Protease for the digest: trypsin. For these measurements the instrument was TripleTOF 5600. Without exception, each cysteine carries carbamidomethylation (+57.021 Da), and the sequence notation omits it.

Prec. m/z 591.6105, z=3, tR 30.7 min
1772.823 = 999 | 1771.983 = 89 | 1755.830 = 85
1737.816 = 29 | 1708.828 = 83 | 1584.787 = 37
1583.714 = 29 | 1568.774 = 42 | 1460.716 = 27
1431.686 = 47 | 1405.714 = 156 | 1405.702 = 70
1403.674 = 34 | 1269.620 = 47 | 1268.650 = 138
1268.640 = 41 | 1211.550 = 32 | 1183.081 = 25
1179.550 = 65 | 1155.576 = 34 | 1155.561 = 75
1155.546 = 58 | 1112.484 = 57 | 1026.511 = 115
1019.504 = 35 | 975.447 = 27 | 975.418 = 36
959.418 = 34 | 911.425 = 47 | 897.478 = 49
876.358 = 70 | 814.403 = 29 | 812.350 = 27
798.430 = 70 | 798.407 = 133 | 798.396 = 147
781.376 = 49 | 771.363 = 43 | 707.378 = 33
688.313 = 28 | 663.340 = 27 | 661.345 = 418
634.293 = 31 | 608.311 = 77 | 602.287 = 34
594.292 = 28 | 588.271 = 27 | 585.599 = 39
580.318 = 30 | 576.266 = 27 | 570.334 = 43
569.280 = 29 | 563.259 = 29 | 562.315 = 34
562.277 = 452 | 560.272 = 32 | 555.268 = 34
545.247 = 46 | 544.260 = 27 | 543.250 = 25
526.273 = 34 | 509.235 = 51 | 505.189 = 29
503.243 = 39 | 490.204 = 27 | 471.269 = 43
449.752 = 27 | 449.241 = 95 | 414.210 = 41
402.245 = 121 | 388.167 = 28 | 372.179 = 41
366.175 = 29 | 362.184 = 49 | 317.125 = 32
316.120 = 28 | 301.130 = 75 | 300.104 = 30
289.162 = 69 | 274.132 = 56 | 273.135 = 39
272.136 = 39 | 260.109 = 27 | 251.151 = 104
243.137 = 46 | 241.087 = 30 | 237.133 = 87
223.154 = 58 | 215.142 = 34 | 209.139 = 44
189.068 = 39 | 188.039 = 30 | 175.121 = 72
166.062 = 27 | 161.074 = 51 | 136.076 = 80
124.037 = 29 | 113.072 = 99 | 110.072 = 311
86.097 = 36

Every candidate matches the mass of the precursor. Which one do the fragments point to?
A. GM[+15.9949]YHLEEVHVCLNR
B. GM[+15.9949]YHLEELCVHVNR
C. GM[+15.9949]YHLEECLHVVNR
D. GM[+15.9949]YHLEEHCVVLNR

Answer: A (GM[+15.9949]YHLEEVHVCLNR). The counts of b and y ions that match are 18 for A, 11 for B, 11 for C and 13 for D.

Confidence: 98%
Peak identities: 1772.82 p, 562.28 y4, 661.35 y5, 110.07 imm. H, 798.41 y6, 402.25 y3, 1026.51 y8, 449.24 y7++, 136.08 imm. Y, 1155.56 y9, 175.12 y1, 876.36 b7, 1405.70 y11, 289.16 y2, 1112.48 b9, 509.24 internal HLEE, 781.38 y6-NH3, 897.48 y7, 911.43 b8-CH4SO, 545.25 y4-NH3, 1568.77 y12, 372.18 internal LEE, 414.21 internal YHL, 1268.64 y10, 272.14 y2-NH3, 975.42 b8, 86.10 imm. L/I, 1211.55 b10, 366.18 internal EVH, 505.19 b4, 569.28 y9-H2O++, 388.17 internal CLN, 812.35 b7-CH4SO, 544.26 y4-H2O, 543.25 internal YHLE